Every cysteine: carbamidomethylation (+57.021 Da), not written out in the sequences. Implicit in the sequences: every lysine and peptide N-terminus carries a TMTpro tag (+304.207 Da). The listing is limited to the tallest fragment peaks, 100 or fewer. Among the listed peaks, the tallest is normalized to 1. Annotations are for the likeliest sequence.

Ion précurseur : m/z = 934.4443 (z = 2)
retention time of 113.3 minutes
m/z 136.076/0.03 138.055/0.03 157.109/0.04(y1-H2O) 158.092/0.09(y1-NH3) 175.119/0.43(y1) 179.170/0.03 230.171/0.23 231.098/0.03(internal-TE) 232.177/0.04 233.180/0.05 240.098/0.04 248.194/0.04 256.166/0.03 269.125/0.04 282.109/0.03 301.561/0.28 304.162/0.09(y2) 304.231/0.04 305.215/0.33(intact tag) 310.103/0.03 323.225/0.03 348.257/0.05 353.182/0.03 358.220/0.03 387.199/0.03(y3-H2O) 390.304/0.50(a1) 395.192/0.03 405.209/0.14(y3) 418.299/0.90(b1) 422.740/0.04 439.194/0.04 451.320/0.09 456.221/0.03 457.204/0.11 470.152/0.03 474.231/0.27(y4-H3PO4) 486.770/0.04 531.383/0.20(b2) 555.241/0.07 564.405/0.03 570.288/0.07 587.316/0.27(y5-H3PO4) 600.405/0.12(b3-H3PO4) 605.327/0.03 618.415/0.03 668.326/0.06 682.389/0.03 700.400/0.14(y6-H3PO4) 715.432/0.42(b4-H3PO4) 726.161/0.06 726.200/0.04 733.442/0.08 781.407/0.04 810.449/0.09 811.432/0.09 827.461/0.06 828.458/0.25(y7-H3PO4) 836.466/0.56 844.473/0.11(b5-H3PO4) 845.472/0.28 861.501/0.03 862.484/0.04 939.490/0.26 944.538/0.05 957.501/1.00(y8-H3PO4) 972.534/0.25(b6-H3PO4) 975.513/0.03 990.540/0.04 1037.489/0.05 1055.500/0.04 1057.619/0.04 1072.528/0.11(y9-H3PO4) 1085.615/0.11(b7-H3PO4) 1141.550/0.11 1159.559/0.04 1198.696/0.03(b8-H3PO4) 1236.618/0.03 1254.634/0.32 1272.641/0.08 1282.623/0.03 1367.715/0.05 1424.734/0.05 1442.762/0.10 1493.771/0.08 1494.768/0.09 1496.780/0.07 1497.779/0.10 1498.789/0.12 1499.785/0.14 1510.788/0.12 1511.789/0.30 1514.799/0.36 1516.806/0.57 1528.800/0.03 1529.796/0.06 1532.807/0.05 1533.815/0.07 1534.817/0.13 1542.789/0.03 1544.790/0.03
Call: ILS[Phospho]DEQLLS[Phospho]TER
Chance of being right: 95%
PTMs: phosphorylation on S3 and phosphorylation on S9 | Calculated mass: 1866.8702 Da | Share of listed intensity explained: 46% | Precursor neutral mass: 1866.874 Da

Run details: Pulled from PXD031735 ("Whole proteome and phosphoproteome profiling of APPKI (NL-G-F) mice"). Species of origin: Mus musculus. The sample: material: brain. Proteins were cut into peptides with trypsin. Instrument and fragmentation method: Q Exactive HF, HCD.